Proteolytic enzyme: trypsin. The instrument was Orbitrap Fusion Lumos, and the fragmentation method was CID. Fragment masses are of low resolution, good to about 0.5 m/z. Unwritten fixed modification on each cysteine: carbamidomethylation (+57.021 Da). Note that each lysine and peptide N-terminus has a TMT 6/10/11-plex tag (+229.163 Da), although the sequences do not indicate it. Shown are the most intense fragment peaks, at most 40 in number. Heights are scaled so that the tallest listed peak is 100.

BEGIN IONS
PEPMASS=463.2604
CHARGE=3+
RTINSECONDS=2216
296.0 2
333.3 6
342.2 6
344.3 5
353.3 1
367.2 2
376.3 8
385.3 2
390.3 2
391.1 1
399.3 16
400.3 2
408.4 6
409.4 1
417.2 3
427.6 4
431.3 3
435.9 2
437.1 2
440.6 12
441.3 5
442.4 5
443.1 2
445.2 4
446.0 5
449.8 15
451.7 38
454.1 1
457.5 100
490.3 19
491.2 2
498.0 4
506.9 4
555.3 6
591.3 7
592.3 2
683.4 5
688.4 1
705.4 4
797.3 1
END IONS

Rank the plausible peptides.
HTSQNTNK
Probability correct: 0.99
Lower-ranked matches: none

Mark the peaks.
mz,ion
342.2,b4^2
376.3,y1
399.3,b5^2
417.2,y5^2
440.6,b6-18^2
449.8,b6^2
451.7,y6-18^2
457.5,precursor-18^3
490.3,y2
491.2,y2 iso1
506.9,b7^2
555.3,b3
591.3,y3
592.3,y3 iso1
683.4,b4
705.4,y4

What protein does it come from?
C->U-editing enzyme APOBEC-1 (Apobec1, P38483), residues 53 to 60.

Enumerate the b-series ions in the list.
b3, b4, b5, b6 and b7.

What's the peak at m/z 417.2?
Peak at m/z 417.2, assigned y5^2: the last 5 residues (QNTNK), charge 2+.

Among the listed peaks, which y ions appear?
y1, y2, y3, y4 and y5.